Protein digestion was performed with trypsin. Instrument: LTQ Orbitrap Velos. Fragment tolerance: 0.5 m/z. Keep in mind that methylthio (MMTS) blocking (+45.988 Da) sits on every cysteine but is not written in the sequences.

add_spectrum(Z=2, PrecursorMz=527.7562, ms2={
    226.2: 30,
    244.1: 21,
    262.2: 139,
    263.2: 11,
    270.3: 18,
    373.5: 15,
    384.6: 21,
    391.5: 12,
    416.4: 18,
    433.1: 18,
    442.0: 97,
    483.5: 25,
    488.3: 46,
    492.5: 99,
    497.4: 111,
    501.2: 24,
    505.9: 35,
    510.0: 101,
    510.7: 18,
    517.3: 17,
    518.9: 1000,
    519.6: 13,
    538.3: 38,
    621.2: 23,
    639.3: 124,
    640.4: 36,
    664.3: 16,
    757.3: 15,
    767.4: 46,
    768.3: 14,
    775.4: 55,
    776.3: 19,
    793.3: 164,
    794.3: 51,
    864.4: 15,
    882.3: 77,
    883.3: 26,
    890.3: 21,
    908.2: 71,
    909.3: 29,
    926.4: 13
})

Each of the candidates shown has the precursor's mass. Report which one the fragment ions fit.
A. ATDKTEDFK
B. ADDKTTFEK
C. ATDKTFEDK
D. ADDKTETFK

Option C, ATDKTFEDK.

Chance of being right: 99%
Fragment matches:
y2-H2O	244.1
y2	262.2
y7^2	442.0
y8^2	492.5
b5	517.3
precursor-H2O^2	518.9
y4	538.3
y5-H2O	621.2
y5	639.3
y5 iso1	640.4
b6	664.3
y6	767.4
y6 iso1	768.3
b7-H2O	775.4
b7	793.3
b7 iso1	794.3
y7	882.3
y7 iso1	883.3
b8-H2O	890.3
b8	908.2
b8 iso1	909.3